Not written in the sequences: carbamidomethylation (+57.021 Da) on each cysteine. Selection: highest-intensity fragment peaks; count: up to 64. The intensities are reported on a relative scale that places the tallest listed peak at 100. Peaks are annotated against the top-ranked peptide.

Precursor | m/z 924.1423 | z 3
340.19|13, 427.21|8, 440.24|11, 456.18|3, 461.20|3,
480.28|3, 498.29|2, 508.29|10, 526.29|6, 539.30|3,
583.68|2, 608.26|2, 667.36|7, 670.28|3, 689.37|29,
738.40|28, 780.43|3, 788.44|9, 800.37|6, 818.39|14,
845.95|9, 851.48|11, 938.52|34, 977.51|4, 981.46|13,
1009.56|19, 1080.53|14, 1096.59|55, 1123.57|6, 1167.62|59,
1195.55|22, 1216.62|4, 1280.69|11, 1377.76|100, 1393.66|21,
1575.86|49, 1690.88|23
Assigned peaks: 440.24 (y4) | 539.30 (y5) | 667.36 (y6) | 738.40 (y7) | 851.48 (y8) | 938.52 (y9) | 1009.56 (y10) | 1096.59 (y11) | 1167.62 (y12) | 1280.69 (y13) | 1377.76 (y14) | 689.37 (y14^2) | 1575.86 (y16) | 788.44 (y16^2) | 1690.88 (y17) | 845.95 (y17^2) | 340.19 (b3) | 526.29 (b5) | 818.39 (b7) | 981.46 (b8) | 1080.53 (b9) | 1195.55 (b10) | 1393.66 (b12) | 800.37 (b7-18) | 456.18 (YEY internal) | 480.28 (PTPIA internal)
Candidate peptides: {"PIESVYEYVDPTPIASASIAQVHGAR": 0.99}
Modified residues: none | Elemental formula: C124H192N32O40 | Theoretical neutral mass: 2769.3974 Da | Precursor mass error: +2.8 ppm | Matched intensity: 92% | Bond coverage: 17 of 25

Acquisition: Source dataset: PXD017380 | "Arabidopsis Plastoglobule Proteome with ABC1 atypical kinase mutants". The biological source of the sample is Arabidopsis thaliana. The sample was digested using trypsin. What were the spectra measured on? Q Exactive.